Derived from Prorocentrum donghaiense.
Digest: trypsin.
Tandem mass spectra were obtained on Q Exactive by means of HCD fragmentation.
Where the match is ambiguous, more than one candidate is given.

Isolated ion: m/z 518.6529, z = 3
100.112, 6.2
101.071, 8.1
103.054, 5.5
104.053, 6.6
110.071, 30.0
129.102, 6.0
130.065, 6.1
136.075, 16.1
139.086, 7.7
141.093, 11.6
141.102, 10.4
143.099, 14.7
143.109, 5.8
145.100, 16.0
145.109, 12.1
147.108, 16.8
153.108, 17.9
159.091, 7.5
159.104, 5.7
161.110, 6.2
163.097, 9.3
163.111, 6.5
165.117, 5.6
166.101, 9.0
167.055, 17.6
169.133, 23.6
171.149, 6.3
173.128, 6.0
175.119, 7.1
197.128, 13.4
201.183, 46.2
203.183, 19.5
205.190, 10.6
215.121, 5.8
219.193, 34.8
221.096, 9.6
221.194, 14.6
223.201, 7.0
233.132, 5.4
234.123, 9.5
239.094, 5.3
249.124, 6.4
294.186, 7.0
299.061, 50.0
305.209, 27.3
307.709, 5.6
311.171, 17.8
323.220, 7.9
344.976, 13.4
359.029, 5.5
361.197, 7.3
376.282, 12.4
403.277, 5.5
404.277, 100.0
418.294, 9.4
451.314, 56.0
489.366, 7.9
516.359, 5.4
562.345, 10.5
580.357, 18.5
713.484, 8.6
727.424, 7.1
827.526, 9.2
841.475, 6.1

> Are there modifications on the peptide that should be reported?
Yes; an iTRAQ 8-plex tag on the N-terminus and an iTRAQ 8-plex tag on K8.

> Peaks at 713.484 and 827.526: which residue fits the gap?
The interval measures 114.042 and matches asparagine (N), residue mass 114.043.

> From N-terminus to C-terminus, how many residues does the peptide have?
Length: 8 residues.

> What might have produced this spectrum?
- [iTRAQ8plex]-VLPVNFEK[iTRAQ8plex] | 99%

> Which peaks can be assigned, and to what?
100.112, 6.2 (n/a)
101.071, 8.1 (n/a)
103.054, 5.5 (n/a)
104.053, 6.6 (n/a)
110.071, 30.0 (n/a)
129.102, 6.0 (n/a)
130.065, 6.1 (n/a)
136.075, 16.1 (n/a)
139.086, 7.7 (n/a)
141.093, 11.6 (n/a)
141.102, 10.4 (n/a)
143.099, 14.7 (n/a)
143.109, 5.8 (n/a)
145.100, 16.0 (n/a)
145.109, 12.1 (n/a)
147.108, 16.8 (n/a)
153.108, 17.9 (n/a)
159.091, 7.5 (n/a)
159.104, 5.7 (n/a)
161.110, 6.2 (n/a)
163.097, 9.3 (n/a)
163.111, 6.5 (n/a)
165.117, 5.6 (n/a)
166.101, 9.0 (n/a)
167.055, 17.6 (n/a)
169.133, 23.6 (n/a)
171.149, 6.3 (n/a)
173.128, 6.0 (n/a)
175.119, 7.1 (n/a)
197.128, 13.4 (n/a)
201.183, 46.2 (n/a)
203.183, 19.5 (n/a)
205.190, 10.6 (n/a)
215.121, 5.8 (n/a)
219.193, 34.8 (n/a)
221.096, 9.6 (n/a)
221.194, 14.6 (n/a)
223.201, 7.0 (n/a)
233.132, 5.4 (n/a)
234.123, 9.5 (n/a)
239.094, 5.3 (n/a)
249.124, 6.4 (n/a)
294.186, 7.0 (n/a)
299.061, 50.0 (n/a)
305.209, 27.3 (intact tag)
307.709, 5.6 (n/a)
311.171, 17.8 (int PVN)
323.220, 7.9 (n/a)
344.976, 13.4 (n/a)
359.029, 5.5 (n/a)
361.197, 7.3 (n/a)
376.282, 12.4 (a1)
403.277, 5.5 (n/a)
404.277, 100.0 (b1)
418.294, 9.4 (n/a)
451.314, 56.0 (y1)
489.366, 7.9 (a2)
516.359, 5.4 (n/a)
562.345, 10.5 (y2-H2O)
580.357, 18.5 (y2)
713.484, 8.6 (b4)
727.424, 7.1 (y3)
827.526, 9.2 (b5)
841.475, 6.1 (y4)

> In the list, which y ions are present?
y1, y2, y3 and y4.

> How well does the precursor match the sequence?
That is an error of -4.5 ppm, since the calculated m/z is 518.6552.